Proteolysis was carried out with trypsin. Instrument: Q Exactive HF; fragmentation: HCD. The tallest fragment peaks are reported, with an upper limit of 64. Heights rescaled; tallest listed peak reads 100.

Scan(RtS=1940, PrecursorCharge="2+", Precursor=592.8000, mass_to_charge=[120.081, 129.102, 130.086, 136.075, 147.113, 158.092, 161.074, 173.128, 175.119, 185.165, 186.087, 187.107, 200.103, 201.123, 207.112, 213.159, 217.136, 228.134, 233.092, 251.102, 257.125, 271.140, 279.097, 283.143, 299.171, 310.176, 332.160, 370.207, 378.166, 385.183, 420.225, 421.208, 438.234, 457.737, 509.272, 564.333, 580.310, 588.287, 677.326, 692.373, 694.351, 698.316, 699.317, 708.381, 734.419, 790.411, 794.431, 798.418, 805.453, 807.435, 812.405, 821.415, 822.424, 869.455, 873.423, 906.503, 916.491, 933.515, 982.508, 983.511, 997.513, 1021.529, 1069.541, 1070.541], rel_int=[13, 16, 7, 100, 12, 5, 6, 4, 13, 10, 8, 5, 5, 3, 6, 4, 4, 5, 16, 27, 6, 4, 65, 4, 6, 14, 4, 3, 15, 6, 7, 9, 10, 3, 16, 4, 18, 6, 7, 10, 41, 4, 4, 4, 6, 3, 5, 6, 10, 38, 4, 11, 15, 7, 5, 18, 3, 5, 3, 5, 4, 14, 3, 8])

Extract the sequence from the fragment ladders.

With m/z 592.8000 and charge 2+, the precursor has a neutral mass of 1183.585 Da.

y ions read from the C-terminal end; the starting point is water plus a proton (19.018):
y1 147.113: +128.095 = K
y2 310.176: +163.063 = Y
y3 438.234: +128.058 = Q
y4 509.272: +71.038 = A
y5 580.310: +71.038 = A
y6 694.351: +114.041 = N
y7 807.435: +113.084 = L/I
y8 906.503: +99.068 = V
y9 1021.529: +115.026 = D
Between the last y ion and the whole peptide (MH+): 163.06 = Y

b ions read from the N-terminal end; the starting point is a proton (1.007):
b2 279.097: +278.090 = possibly D + Y, or F + M, or M + M(+15.99) (order not shown)
b3 378.166: +99.069 = V

Peptide: YDVLNAAQYK | calculated mass: 1183.587 Da. Telling L from I takes more than these masses.

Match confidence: 0.99
Peak labels: 129.102 y(1)-H2O; 130.086 y(1)-NH3; 136.075 imm(Y); 147.113 y(1); 158.092 int. NA-CO; 185.165 int. VL-CO; 186.087 int. NA; 200.103 int. AQ; 213.159 int. VL; 228.134 int. LN; 251.102 a(2); 257.125 int. NAA; 271.140 int. AAQ; 279.097 b(2); 299.171 int. LNA; 310.176 y(2); 370.207 int. LNAA; 378.166 b(3); 385.183 int. NAAQ; 420.225 y(3)-H2O; 421.208 y(3)-NH3; 438.234 y(3); 509.272 y(4); 580.310 y(5); 677.326 y(6)-NH3; 694.351 y(6); 790.411 y(7)-NH3; 807.435 y(7); 906.503 y(8); 1021.529 y(9)